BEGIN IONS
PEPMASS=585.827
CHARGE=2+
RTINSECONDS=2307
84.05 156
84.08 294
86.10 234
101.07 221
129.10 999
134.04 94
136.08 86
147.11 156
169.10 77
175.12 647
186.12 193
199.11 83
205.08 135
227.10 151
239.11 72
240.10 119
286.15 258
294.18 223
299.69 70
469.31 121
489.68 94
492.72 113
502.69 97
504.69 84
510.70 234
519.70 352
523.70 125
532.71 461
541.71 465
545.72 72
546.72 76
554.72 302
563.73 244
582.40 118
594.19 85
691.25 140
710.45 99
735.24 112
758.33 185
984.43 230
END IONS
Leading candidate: KIQVLQQQAD
Estimated confidence: strong, 85%
Could also be: anything else - very weak, 15%
Modifications: none
Share of listed intensity explained: 18%
Measured neutral mass: 1169.639 Da
Specificity: one end was not made by the enzyme
Fragment ions: 134.04 (y1+), 205.08 (y2+), 469.31 (b4+), 582.40 (b5+), 710.45 (b6+), 84.05 (immonium Q-NH3), 84.08 (immonium K-NH3), 86.10 (immonium L/I), 101.07 (immonium Q)

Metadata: The biological source of the sample is Homo sapiens. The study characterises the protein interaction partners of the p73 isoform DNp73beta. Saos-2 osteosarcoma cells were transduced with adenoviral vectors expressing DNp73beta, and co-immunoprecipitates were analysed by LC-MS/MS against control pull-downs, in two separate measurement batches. Co-IP eluted from Sepharose beads in SDS/DTT; reduction, alkylation, SP3 bead clean-up and overnight trypsin digestion; peptides separated on Ultimate 3000 nanoLC and analysed by data-dependent acquisition on Q Exactive instruments. Sample conditions: strain: Saos-2; material: cells; genotype: adenoviral overexpression of DNp73beta; extract: co-immunoprecipitate. Digested with trypsin. Instrument and fragmentation method: Q Exactive HF, HCD.